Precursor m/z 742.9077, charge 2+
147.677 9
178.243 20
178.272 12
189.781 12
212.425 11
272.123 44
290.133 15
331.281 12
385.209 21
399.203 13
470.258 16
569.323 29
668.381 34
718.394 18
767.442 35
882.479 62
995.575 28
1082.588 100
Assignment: TSTISLDVVVAHSR
Reliability: 0.99
Modifications: none
Formula: C63H109N19O22
Error: +0.9 ppm
Share of listed intensity explained: 78%
Bonds covered: 8 of 13
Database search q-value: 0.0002
Measured neutral mass: 1483.801 Da
Residues the ladder does not order: T1-T3, V10-A11, H12-R14
Identified fragments:
b3-H2O	272.12
b3	290.13
b4-H2O	385.21
y3	399.20
y5	569.32
y6	668.38
y7	767.44
y8	882.48
y9	995.58
y10	1082.59

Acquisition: Recorded for this sample: organism: Saccharomyces cerevisiae. The digestion used trypsin. The fragmentation method was HCD.